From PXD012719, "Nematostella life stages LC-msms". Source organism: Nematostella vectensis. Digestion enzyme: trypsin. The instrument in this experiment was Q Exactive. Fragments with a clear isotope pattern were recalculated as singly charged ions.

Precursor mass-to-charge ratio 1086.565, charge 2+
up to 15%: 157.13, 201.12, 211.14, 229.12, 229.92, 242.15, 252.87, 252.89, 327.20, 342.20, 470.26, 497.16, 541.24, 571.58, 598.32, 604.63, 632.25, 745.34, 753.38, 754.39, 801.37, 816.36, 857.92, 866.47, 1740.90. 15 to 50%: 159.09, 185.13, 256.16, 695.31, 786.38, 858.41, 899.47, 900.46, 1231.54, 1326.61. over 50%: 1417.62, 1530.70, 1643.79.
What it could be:
1. LDIQQGMLGDC[Carbamidomethyl]WLLAAIAAL | 99%
Mods: carbamidomethylation on C11
Chemical formula: C97H158N24O28S2
Monoisotopic mass: 2171.1119 Da
Intensity explained: 69%
Cleavages seen: 10 of 19
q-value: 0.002
Source protein: Uncharacterized protein (NEMVEDRAFT_v1g243450, A7S7W7)
Species: Nematostella vectensis
Termini: one end was not made by the enzyme
Ions assigned: b2 (229.12) | b3 (342.20) | b4 (470.26) | b5 (598.32) | b7 (786.38) | b8 (899.47) | b11 (1231.54) | b12 (1417.62) | b13 (1530.70) | b14 (1643.79) | y2-H2O (185.13) | y3-H2O (256.16) | a2 (201.12) | int. IQ (242.15) | int. AAIA (327.20) | imm(W) (159.09)